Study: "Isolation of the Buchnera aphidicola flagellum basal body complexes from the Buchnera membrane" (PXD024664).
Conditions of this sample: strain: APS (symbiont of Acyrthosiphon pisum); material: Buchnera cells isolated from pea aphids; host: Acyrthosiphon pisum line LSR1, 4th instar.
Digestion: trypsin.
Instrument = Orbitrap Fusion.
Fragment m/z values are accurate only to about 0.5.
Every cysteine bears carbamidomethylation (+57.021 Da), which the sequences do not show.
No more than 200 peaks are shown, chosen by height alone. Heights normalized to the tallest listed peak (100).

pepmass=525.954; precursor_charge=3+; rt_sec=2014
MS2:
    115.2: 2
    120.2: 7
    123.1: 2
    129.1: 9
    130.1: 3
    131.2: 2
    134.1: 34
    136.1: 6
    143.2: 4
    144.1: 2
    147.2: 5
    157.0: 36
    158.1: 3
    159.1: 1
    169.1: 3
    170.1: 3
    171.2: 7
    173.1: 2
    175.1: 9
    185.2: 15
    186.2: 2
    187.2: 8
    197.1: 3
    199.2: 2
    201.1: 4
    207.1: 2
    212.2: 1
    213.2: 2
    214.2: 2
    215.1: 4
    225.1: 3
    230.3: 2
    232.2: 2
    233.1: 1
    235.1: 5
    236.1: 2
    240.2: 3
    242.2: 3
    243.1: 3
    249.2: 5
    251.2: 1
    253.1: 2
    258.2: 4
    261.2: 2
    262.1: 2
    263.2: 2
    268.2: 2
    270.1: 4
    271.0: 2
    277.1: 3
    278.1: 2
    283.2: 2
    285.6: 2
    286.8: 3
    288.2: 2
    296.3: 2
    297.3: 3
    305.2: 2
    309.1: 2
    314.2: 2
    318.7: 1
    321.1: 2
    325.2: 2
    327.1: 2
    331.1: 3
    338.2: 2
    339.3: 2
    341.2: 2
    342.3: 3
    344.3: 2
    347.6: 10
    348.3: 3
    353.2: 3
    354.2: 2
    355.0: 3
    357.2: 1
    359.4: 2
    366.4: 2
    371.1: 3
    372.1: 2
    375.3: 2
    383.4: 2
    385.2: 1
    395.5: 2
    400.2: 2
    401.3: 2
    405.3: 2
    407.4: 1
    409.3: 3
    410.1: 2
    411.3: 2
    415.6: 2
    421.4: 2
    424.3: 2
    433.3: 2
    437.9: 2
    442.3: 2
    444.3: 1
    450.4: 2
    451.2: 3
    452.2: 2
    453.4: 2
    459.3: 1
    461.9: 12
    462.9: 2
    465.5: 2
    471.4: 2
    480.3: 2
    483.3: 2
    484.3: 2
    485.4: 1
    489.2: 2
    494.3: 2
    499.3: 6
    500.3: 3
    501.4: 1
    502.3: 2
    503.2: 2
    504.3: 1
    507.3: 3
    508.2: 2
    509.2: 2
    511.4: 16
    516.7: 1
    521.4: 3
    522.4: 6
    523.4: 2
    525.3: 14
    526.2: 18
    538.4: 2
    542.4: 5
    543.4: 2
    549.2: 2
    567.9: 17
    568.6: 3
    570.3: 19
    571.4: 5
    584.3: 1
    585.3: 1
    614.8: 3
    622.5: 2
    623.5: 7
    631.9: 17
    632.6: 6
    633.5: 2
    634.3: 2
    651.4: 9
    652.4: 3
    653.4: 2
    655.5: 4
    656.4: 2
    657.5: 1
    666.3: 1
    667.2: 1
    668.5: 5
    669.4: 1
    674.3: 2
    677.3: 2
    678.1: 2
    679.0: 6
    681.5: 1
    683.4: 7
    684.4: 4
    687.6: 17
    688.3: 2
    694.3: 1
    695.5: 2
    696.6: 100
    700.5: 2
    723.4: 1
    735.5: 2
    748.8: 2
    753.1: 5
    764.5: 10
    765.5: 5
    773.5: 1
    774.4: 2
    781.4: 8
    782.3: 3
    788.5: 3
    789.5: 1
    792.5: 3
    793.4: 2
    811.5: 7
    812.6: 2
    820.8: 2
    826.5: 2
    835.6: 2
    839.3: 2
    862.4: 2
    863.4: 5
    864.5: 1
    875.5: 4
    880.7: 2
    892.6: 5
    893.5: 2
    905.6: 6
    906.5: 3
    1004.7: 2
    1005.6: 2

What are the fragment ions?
{"120.2": "Imm-F", "157.0": "a2 or y1-H2O", "175.1": "y1", "185.2": "b2", "314.2": "b3", "347.6": "y5^2", "409.3": "y3", "461.9": "y7^2", "567.9": "y9^2", "631.9": "y10^2", "687.6": "y11-H2O^2", "696.6": "y11^2"}

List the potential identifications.
AIEQLVLDRESFR (confidence 99%)

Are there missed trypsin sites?
missed=1; after R9.